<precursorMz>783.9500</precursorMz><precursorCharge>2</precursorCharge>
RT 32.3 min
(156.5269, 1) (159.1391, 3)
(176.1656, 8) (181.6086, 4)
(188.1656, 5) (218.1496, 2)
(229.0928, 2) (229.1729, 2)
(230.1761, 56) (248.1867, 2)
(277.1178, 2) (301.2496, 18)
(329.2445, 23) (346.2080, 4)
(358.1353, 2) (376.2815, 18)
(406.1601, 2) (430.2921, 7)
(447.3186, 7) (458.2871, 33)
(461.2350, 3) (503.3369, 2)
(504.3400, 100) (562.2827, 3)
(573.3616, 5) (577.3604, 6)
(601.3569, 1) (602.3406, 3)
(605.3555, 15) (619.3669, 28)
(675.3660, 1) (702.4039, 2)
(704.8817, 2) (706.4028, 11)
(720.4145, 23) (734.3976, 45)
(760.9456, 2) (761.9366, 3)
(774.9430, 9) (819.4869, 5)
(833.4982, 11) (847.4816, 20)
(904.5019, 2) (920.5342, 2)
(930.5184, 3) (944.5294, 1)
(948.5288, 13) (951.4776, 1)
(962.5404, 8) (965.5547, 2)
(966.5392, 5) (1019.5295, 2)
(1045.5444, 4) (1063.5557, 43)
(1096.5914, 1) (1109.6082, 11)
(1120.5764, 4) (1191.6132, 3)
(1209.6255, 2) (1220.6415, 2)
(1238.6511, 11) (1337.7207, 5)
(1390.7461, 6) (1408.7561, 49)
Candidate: [TMT6plex]-VEFEITN[Deamidated]GAK[TMT6plex]
Conf.: 0.99
Modified residues: a TMT 6/10/11-plex tag on the N-terminus, deamidation on N7 and a TMT 6/10/11-plex tag on K10
Monoisotopic mass: 1565.8707 Da
Precursor error: +9.4 ppm
Intensity explained: 72%
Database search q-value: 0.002
Protein: Cold shock-like protein CspE (cspE, P0A974)
Location: 50-59
Order not fixed by the main ion series: none
Labelled peaks: [(277.1178, "internal-EF"), (301.2496, "a(1)"), (329.2445, "b(1)"), (376.2815, "y(1)"), (430.2921, "a(2)"), (447.3186, "y(2)"), (458.2871, "b(2)"), (504.3400, "y(3)"), (577.3604, "a(3)"), (601.3569, "y(4)-H2O"), (602.3406, "y(4)-NH3"), (605.3555, "b(3)"), (619.3669, "y(4)"), (702.4039, "y(5)-H2O"), (706.4028, "a(4)"), (720.4145, "y(5)"), (734.3976, "b(4)"), (774.9430, "p-H2O 2+"), (819.4869, "a(5)"), (833.4982, "y(6)"), (847.4816, "b(5)"), (920.5342, "a(6)"), (930.5184, "b(6)-H2O"), (944.5294, "y(7)-H2O"), (948.5288, "b(6)"), (962.5404, "y(7)"), (1045.5444, "b(7)-H2O"), (1063.5557, "b(7)"), (1109.6082, "y(8)"), (1120.5764, "b(8)"), (1191.6132, "b(9)"), (1220.6415, "y(9)-H2O"), (1238.6511, "y(9)")]

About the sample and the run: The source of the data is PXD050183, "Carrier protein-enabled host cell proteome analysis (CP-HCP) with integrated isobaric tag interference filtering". The sample derives from Escherichia coli. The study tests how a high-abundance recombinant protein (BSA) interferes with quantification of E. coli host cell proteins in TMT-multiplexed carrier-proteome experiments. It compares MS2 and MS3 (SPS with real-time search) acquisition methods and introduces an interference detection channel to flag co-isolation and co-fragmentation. Sample details: strain: DH5-alpha; material: cell lysate digest; medium: LB broth. Proteins were digested with trypsin. Acquired on Orbitrap Fusion with HCD.